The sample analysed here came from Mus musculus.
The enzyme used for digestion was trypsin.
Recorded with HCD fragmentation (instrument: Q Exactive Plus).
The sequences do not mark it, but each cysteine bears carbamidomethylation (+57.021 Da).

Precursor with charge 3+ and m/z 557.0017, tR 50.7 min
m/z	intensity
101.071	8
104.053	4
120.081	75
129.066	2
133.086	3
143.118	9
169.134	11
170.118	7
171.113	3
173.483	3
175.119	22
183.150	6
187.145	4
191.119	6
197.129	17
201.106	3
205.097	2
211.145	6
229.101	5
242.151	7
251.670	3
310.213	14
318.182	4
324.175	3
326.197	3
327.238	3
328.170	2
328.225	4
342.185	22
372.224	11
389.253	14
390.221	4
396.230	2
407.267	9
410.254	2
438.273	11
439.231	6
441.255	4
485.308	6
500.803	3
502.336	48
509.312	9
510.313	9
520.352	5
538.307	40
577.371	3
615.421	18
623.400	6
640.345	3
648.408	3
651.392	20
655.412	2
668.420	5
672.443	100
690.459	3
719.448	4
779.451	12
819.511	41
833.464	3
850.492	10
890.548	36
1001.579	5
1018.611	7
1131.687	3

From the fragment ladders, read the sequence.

Neutral precursor mass: 1667.983 Da, from m/z 557.0017 at charge 3+.

y series, read from the C-terminus, starting from water plus a proton (19.018):
y1 175.119: +156.101 = R
y(n) 389.253: +214.134 = maybe L/I + T; order not shown
y(n) 502.336: +113.083 = L/I
y(n) 615.421: +113.085 = L/I
y(n) 672.443: +57.022 = G
y(n) 819.511: +147.068 = F
y(n) 890.548: +71.037 = A
y(n) 1018.611: +128.063 = Q
y(n) 1131.687: +113.076 = L/I
The last y ion falls 537.30 short of MH+, which corresponds to residues left unassigned

Series: b; read from: N-terminus; start: a proton (1.007):
b2 229.101: +228.094 = maybe D + L/I, or E + V, or M + P, or N + N; order not shown
b3 342.185: +113.084 = L/I
b5 538.307: +196.122 = maybe P + V; order not shown
b6 651.392: +113.085 = L/I
b7 779.451: +128.059 = Q
b8 850.492: +71.041 = A

Partial sequence: {228.094}L{196.122}LQAFGLL{214.134}R. Each L may be isoleucine.

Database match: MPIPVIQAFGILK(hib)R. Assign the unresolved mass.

- MP: calculated 228.093, observed 228.094
- PV: calculated 196.121, observed 196.122
- K(hib): calculated 214.132, observed 214.134
The peptide's calculated mass is 1667.980 Da.

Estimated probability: 90%
Fragment matches:
immonium Q	101.071
immonium M	104.053
immonium F	120.081
int. GI-CO	143.118
int. PV-CO	169.134
int. GI	171.113
y(1)	175.119
int. PI-CO	183.150
int. PV	197.129
a(2)	201.106
int. FG	205.097
int. PI	211.145
b(2)	229.101
int. IQ	242.151
y(3)++	251.670
int. IPV	310.213
int. FGI	318.182
b(3)-H2O	324.175
int. LK(hib)	328.225
b(3)	342.185
y(2)-NH3	372.224
y(2)	389.253
int. PIPV	407.267
int. PVIQ	438.273
y(3)-NH3	485.308
y(3)	502.336
int. PVIQA	509.312
a(5)	510.313
int. PIPVI	520.352
b(5)	538.307
y(4)	615.421
a(6)	623.400
int. PIPVIQ	648.408
b(6)	651.392
y(5)-NH3	655.412
y(5)	672.443
b(7)	779.451
y(6)	819.511
b(8)-NH3	833.464
b(8)	850.492
y(7)	890.548
y(8)-NH3	1001.579
y(8)	1018.611
y(9)	1131.687